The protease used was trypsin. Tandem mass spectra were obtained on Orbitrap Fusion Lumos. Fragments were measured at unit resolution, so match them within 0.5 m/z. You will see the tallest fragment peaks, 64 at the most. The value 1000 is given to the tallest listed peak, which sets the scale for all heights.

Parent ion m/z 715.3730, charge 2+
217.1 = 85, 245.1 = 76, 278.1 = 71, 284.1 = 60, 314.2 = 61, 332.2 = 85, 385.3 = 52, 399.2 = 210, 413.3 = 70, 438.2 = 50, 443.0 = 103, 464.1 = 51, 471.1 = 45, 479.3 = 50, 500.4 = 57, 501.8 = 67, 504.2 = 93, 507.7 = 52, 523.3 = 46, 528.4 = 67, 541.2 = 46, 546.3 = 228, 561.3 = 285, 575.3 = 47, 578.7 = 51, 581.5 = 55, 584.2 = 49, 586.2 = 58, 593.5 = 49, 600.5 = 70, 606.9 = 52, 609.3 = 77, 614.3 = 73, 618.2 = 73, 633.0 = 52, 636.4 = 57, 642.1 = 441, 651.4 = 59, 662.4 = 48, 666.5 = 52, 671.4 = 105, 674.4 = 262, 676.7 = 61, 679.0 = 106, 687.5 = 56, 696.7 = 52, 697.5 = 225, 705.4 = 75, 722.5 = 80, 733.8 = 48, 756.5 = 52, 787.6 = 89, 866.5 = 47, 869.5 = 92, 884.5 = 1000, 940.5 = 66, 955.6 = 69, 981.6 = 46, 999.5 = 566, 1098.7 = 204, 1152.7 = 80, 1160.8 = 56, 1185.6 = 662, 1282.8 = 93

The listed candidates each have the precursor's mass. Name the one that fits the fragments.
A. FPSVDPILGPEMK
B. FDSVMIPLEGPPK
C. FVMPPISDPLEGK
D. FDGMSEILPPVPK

Answer: A (FPSVDPILGPEMK). The number of matched b and y ions is 20 for A, 5 for B, 3 for C and 3 for D.

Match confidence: confident
Matched peaks:
a2: 217.1
b2: 245.1
y2: 278.1
b3-H2O: 314.2
b3: 332.2
b4-H2O: 413.3
y8(2+): 443.0
y9(2+): 500.4
y4: 504.2
b5-H2O: 528.4
b5: 546.3
y5: 561.3
y11(2+): 593.5
y12(2+): 642.1
y6: 674.4
b7: 756.5
y7: 787.6
y8-H2O: 866.5
b8: 869.5
y8: 884.5
y9-H2O: 981.6
y9: 999.5
y10: 1098.7
b11: 1152.7
y11: 1185.6
y12: 1282.8